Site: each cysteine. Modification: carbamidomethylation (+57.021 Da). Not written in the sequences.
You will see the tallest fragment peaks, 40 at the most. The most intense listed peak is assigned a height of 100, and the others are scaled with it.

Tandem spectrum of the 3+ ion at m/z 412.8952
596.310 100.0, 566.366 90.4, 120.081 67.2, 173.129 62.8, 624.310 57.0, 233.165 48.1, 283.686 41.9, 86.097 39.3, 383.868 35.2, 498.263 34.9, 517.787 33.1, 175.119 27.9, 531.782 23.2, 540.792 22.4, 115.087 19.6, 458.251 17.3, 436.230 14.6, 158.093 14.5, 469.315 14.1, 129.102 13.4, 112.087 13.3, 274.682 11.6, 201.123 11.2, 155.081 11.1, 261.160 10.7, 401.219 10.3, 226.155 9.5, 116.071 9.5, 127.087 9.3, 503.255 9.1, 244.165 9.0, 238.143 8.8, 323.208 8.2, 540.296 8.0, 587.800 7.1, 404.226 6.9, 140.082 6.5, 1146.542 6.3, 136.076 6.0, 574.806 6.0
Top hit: GR[Dimethyl]GGFGGR[Dimethyl]GGFR
Match probability: 0.40
Lower-ranked matches: other - 0.60
Peak annotations: 112.087 [imm. R-NH3], 120.081 [imm. F], 158.093 [y1-NH3], 175.119 [y1], 436.230 [y4], 458.251 [b10++], 498.263 [y10++], 531.782 [b11++]

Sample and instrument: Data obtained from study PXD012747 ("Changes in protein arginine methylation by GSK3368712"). Sample: Homo sapiens. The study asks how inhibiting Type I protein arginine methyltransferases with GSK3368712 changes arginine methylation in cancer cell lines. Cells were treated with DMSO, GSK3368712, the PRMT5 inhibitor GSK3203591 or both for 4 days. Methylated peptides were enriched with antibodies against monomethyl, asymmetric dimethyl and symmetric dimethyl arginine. Digestion: trypsin. Ion dissociation was performed by HCD.